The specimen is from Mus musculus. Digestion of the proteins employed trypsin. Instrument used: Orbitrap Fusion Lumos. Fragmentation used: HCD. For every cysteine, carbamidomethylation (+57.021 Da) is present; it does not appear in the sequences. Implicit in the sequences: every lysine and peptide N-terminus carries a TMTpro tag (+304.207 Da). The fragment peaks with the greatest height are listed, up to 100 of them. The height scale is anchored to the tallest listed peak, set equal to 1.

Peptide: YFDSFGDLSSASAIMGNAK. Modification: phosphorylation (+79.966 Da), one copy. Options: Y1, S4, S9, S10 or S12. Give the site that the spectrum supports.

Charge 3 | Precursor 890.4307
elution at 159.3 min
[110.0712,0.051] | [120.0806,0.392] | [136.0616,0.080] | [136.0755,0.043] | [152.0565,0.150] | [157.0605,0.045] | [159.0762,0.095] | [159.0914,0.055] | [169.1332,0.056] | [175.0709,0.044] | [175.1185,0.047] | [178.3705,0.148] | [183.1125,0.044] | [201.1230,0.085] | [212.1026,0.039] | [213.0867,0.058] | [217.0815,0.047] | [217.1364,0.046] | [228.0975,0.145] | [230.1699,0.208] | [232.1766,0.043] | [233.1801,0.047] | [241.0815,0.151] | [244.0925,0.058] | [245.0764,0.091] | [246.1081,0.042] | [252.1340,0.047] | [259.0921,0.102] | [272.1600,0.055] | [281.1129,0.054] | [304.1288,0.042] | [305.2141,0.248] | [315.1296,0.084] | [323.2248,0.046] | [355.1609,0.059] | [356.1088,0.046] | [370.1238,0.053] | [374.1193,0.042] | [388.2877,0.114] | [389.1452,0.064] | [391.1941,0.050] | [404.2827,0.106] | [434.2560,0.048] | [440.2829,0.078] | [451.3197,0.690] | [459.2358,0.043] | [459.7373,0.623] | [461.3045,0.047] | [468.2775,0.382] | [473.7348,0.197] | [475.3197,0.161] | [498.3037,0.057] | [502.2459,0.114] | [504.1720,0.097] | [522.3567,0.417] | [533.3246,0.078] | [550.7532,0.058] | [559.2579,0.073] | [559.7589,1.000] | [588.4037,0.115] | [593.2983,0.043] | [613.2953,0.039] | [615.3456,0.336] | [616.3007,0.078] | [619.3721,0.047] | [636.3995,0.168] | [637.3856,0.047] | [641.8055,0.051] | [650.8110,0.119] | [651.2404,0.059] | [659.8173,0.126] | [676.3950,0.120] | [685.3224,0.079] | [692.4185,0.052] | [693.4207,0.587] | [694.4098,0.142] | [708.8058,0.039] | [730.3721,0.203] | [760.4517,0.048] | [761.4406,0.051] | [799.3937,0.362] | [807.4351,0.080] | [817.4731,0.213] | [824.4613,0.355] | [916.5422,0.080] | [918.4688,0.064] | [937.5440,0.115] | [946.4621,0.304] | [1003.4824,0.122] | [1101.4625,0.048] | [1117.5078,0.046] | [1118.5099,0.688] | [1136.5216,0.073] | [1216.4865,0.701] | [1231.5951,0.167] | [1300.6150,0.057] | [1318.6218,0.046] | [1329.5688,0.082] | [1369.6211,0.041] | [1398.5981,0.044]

S4 bears the modification, and the peptide is YFDS(+79.97)FGDLSSASAIMGNAK. It is S4, and not Y1, that fits b1 at 468.2775, b2 at 615.3456 and b3 at 730.3721. The ions b6 at 1101.4625, b7 at 1216.4865 and b8 at 1329.5688 fit S4 and not S9. For b6 at 1101.4625, b7 at 1216.4865 and b8 at 1329.5688, S4 gives a match and placement on S10 gives none.

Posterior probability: 99%
Annotated peaks:
451.3197	y1
522.3567	y2
636.3995	y3
693.4207	y4
824.4613	y5
937.5440	y6
468.2775	b1
615.3456	b2
730.3721	b3
1101.4625	b6
1216.4865	b7
1329.5688	b8
619.3721	y3-NH3
676.3950	y4-NH3
807.4351	y5-NH3
799.3937	b4-H3PO4
946.4621	b5-H3PO4
1003.4824	b6-H3PO4
1118.5099	b7-H3PO4
1231.5951	b8-H3PO4
1318.6218	b9-H3PO4
1398.5981	b9-H2O
440.2829	a1
157.0605	int. SS-H2O
159.0762	int. SA
175.0709	int. SS
183.1125	int. LS-H2O
201.1230	int. LS
228.0975	int. SSA-H2O
246.1081	int. SSA
272.1600	int. SAI
120.0806	immonium F
136.0755	immonium Y
305.2141	cleaved tag